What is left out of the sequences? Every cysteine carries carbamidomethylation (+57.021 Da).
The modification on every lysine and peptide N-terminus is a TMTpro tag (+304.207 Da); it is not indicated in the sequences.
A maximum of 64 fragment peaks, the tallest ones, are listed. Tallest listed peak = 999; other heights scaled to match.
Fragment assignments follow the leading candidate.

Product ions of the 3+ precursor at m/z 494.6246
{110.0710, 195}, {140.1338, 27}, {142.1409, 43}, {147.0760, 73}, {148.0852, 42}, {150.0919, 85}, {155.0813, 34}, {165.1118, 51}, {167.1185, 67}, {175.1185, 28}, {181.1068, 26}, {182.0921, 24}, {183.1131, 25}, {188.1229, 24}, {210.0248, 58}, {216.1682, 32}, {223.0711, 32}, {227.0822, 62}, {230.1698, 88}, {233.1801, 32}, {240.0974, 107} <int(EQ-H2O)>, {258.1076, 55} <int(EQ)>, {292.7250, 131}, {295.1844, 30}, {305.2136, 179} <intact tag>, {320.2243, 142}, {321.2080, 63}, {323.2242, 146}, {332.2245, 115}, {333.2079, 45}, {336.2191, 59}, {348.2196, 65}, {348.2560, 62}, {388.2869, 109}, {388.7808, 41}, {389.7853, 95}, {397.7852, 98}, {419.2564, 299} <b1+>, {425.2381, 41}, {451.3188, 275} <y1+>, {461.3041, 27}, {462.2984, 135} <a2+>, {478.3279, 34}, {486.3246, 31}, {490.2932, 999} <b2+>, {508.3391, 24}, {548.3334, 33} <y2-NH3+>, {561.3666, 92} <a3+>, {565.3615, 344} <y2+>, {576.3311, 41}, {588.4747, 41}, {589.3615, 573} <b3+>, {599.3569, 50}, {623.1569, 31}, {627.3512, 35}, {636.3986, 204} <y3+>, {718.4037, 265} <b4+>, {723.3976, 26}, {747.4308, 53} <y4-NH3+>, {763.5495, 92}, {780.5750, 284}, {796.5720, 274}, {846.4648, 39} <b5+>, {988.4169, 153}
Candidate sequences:
1. NAVEQANK, probability 99%
Modified residues: only the fixed ones; Molecular formula: C51[13C]14H110N14[15N]4O20; Calculated monoisotopic mass: 1480.8495 Da; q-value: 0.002; Observed mass: 1480.852 Da; Order not shown by the fragments: none

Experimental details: Proteolysis was carried out with trypsin. Spectrometer: Orbitrap Exploris 480. Charge deconvolution was applied to those fragments whose charge was readable.